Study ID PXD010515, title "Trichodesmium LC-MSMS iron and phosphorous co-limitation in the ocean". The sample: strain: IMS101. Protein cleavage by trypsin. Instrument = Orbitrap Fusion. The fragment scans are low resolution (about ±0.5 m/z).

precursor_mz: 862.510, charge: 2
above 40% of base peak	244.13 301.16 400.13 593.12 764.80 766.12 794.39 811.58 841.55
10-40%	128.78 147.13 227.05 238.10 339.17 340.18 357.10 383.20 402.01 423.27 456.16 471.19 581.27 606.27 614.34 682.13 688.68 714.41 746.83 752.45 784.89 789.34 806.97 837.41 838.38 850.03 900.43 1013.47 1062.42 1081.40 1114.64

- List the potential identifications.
  DKLIQILTYHVVPGK
Assignment confidence: 99%

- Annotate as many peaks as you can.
  301.16	y3
244.13	b2
400.13	y4 or y7++
339.17	b3-H2O
581.27	b5-NH3
357.10	b3
147.13	y1
227.05	b2-NH3
900.43	y8
383.20	y4-NH3
789.34	b14++
1013.47	y9

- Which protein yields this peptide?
  Beta-Ig-H3/fasciclin (Tery_3372, Q10Z50), residues 118 to 132.

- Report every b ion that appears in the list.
  b2, b3 and b14.